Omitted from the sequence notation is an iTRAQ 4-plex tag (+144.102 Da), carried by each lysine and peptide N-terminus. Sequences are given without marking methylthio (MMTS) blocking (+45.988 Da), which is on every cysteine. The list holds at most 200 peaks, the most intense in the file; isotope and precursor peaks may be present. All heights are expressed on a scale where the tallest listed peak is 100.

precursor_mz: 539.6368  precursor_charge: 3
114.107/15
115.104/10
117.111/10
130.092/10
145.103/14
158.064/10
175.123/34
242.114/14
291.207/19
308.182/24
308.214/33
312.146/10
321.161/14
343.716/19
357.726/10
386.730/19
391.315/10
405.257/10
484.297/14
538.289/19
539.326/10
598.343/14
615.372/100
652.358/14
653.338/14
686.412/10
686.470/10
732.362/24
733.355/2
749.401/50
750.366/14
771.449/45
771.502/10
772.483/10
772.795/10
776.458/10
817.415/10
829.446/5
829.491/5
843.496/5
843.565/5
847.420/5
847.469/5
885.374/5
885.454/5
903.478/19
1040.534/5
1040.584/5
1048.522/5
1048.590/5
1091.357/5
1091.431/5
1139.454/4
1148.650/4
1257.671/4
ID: RVTNVGPPNSIYR
Probability correct: 90%
Modifications: only the fixed ones
Formula: C68[13C]3H117N22[15N]O20
Calculated mass: 1615.8916 Da
Mass error: -1.9 ppm
Share of listed intensity explained: 44%
Bond coverage: 5 of 12
Protein's organism: Corchorus olitorius
Measured neutral mass: 1615.889 Da
Order not shown by the fragments: R1-N4, G6-P7, N9-Y12
Peak annotations: 615.372 [b4] | 749.401 [y6] | 175.123 [y1] | 732.362 [y6-NH3] | 903.478 [y8] | 114.107 [reporter ion] | 321.161 [y2-NH3] | 484.297 [b3-NH3] | 598.343 [b4-NH3] | 652.358 [y5] | 117.111 [reporter ion] | 357.726 [b5++] | 115.104 [reporter ion] | 885.454 [y8-H2O] | 1148.650 [b10-H2O]

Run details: Sample organism: Corchorus olitorius. Sample details: run type: fraction series; material: seedling extracellular matrix; extract: CaCl2-extracted cell wall proteins; itraq mix: uninfected control (114), Macrophomina phaseolina infected 24 h (115), 48 h (116), 96 h (117); fraction: SCX fraction 3. The proteins were cleaved with trypsin. Note that the instrument was TripleTOF 6600.